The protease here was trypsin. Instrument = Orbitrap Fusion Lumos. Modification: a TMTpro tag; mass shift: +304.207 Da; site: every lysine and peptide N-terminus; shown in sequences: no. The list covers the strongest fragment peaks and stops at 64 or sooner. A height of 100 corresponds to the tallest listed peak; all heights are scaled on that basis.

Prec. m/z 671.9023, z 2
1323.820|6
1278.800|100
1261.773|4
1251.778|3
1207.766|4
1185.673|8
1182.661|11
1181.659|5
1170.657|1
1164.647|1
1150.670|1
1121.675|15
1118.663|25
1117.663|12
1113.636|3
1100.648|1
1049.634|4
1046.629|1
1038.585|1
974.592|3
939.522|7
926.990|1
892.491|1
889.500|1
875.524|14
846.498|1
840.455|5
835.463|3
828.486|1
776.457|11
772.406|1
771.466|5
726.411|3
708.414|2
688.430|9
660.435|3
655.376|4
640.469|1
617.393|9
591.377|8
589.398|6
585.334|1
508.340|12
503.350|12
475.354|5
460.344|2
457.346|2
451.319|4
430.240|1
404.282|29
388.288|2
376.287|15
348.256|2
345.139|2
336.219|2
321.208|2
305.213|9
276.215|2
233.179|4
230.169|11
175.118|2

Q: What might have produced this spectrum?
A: VVNAM(ox)GK 99%

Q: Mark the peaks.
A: tag ion = 305.213; a1 = 376.287; b1 = 404.282; y1 = 451.319; a2 = 475.354; b2 = 503.350; y2 = 508.340; a3 = 589.398; y3-CH4SO = 591.377; b3 = 617.393; y3 = 655.376; a4 = 660.435; b4 = 688.430; y4 = 726.411; b5-CH4SO = 771.466; y5-CH4SO = 776.457; b6-CH4SO = 828.486; b5 = 835.463; y5 = 840.455; y6-CH4SO = 875.524; b6 = 892.491; y6 = 939.522

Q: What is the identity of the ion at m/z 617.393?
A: The ion at m/z 617.393 is b3, corresponding to the first 3 residues (VVN), charge 1+.

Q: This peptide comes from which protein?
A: LIM and senescent cell antigen-like-containing domain protein 1 (Lims1, Q99JW4), residues 204 to 210.